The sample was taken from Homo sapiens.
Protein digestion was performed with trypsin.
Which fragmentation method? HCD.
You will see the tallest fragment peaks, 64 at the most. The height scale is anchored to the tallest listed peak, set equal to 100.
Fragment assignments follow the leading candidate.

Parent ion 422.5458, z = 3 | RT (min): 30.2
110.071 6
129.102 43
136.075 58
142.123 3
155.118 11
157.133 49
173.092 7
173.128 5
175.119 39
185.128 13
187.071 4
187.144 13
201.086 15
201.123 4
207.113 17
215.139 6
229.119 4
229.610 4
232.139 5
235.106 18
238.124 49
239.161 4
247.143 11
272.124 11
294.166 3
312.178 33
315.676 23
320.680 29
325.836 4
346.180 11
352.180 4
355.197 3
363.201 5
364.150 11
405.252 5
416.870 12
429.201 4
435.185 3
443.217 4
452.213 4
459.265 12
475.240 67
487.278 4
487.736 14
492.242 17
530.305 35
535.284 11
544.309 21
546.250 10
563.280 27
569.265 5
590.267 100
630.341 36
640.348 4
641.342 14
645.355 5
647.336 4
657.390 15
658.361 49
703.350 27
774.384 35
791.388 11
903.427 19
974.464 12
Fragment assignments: Imm-H at 110.071, Imm-Y at 136.075, AL-CO internal at 157.133, AE-CO internal at 173.092, y1 at 175.119, AL internal at 185.128, AE internal at 201.086, LD-CO internal at 201.123, YA-CO internal at 207.113, LD internal at 229.119, y3-NH3++ at 229.610, YA internal at 235.106, y3++ at 238.124, AEA internal at 272.124, y2-H2O at 294.166, y2 at 312.178, y5++ at 352.180, b3 at 363.201, YAE internal at 364.150, p-NH3+++ at 416.870, YAEA internal at 435.185, y7-H2O++ at 443.217, y7++ at 452.213, y3 at 475.240, y8++ at 487.736, b4 at 492.242, a5 at 535.284, b5-NH3 at 546.250, b5 at 563.280, y9++ at 569.265, y4 at 590.267, b6-H2O at 658.361, y5 at 703.350, y6 at 774.384, b7 at 791.388, y7 at 903.427, y8 at 974.464
Putative peptide: KYAEALDYHR (confidence 0.99)
Mods: none
Molecular formula: C57H84N16O17
Calculated mass: 1264.6200 Da
Intensity explained: 70%
Bond coverage: 9 of 9
Neutral mass: 1264.616 Da